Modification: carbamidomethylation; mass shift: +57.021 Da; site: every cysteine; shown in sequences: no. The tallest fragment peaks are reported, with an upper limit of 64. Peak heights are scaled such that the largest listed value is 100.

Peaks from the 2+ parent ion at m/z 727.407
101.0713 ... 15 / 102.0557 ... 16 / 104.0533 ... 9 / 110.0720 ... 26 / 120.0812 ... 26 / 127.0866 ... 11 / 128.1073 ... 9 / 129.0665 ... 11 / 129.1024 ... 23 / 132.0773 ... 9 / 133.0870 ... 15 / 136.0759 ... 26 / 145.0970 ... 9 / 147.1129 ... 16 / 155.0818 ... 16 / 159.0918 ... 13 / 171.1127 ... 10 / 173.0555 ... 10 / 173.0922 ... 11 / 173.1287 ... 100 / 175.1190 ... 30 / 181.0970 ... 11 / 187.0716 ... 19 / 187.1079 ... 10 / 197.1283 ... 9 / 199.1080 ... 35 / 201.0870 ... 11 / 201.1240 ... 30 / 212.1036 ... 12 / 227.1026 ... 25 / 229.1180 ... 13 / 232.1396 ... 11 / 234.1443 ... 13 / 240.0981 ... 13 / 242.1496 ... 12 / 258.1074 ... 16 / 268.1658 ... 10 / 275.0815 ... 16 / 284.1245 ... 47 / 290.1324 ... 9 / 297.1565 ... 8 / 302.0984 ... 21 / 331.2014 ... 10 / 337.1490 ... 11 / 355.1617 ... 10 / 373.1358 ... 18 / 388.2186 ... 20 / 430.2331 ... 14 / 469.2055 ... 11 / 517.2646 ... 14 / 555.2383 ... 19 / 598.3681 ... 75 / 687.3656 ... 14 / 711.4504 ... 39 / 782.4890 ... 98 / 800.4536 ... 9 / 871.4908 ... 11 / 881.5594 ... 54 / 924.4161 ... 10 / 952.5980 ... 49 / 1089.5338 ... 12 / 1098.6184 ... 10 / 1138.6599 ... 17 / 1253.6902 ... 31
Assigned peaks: 175.1190 y1 +R, 232.1396 y2 +G, 598.3681 y6, 711.4504 y7 +L, 782.4890 y8 +A, 881.5594 y9 +V, 952.5980 y10 +A, 1138.6599 y12 +GE, 1253.6902 y13 +D, 201.1240 b2 +TV, 355.1617 b4-H2O, 555.2383 b6-H2O, 173.1287 a2, 171.1127 internal AV, 173.0555 internal DG, 173.0922 internal EA-CO, 187.0716 internal GE, 197.1283 internal PV, 201.0870 internal EA, 240.0981 internal GEA-H2O, 242.1496 internal AVA, 258.1074 internal GEA, 268.1658 internal PVA, 302.0984 internal DGE, 373.1358 internal DGEA, 102.0557 Imm-E
Peptide: TVDGEAVALPVAVGR (99%)
Molecular formula: C63H108N18O21 | Intensity explained: 56% | Bonds covered: 9 of 14 | Source protein: IgGFc-binding protein (FCGBP, Q9Y6R7) | Protein's organism: Homo sapiens

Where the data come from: Sample from Homo sapiens. Recorded for this sample: material: colon mucosa biopsy (sigmoid); clinical group: ulcerative colitis (non-inflamed tissue); method: nanoLC C18, Q Exactive Plus, positive DDA, label-free. The fragmentation method was HCD.